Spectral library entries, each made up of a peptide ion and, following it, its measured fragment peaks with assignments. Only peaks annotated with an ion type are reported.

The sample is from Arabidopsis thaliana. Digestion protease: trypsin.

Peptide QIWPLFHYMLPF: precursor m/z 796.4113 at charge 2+
159.091	16	immonium W
183.148	3	int(PL-CO)
211.143	4	int(PL)
214.156	35	a2
224.138	8	b2-H2O
242.149	18	b2
263.137	100	y2
285.133	2	int(FH)
301.128	3	int(HY)
358.210	2	y3-H2O
376.221	6	y3
410.215	5	b3-H2O
411.197	4	b3-NH3
428.227	7	b3
432.168	3	int(HYM)
448.195	3	int(FHY)
452.743	12	b7-H2O^2
495.269	6	int(PLFH)
508.254	2	b4-NH3
534.274	17	y8^2
543.282	2	b8^2
545.250	6	int(HYML)
579.235	3	int(FHYM)
599.794	10	b9-H2O^2
621.338	3	b5-NH3
656.334	4	b10-H2O^2
658.331	13	int(PLFHY)
767.417	5	b6-H2O
789.368	22	int(PLFHYM)
807.378	3	y6
905.464	8	b7-NH3
922.488	3	b7
1068.525	17	b8-NH3
1164.585	12	y9
1199.567	24	b9-NH3
1216.592	12	b9
1301.680	3	a10
1312.652	19	b10-NH3
1329.675	18	b10
1350.665	14	y10
Confidence: near certain, 99%